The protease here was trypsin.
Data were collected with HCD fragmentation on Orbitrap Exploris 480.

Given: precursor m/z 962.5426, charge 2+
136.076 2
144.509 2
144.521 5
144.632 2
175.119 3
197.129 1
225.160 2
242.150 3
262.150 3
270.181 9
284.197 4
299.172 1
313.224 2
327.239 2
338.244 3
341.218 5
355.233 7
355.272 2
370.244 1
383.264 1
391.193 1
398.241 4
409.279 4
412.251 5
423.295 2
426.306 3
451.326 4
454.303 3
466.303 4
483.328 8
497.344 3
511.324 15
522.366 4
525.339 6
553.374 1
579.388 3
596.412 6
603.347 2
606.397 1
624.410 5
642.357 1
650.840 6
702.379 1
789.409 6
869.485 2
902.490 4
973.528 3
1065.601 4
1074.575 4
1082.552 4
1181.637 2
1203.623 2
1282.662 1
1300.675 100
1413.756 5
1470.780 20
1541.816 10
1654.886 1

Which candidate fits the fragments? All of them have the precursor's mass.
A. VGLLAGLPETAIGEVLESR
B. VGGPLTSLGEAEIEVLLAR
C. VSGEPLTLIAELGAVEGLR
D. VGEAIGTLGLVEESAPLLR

A
Matched ions (b and y): 20 for A, 1 for B, 2 for C and 1 for D.

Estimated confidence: 0.99
Ions assigned: y1 at 175.119, internal-LAG at 242.150, y2 at 262.150, b3 at 270.181, internal-GLL at 284.197, internal-GLLA at 355.233, a4 at 355.272, b4 at 383.264, y3 at 391.193, a5 at 426.306, b5 at 454.303, a6 at 483.328, b6 at 511.324, a7 at 596.412, y5 at 603.347, b7-H2O at 606.397, b7 at 624.410, y12 2+ at 650.840, y7 at 789.409, y8 at 902.490, y9 at 973.528, y10 at 1074.575, y11 at 1203.623, y12-H2O at 1282.662, y12 at 1300.675, y13 at 1413.756, y14 at 1470.780, y15 at 1541.816, y16 at 1654.886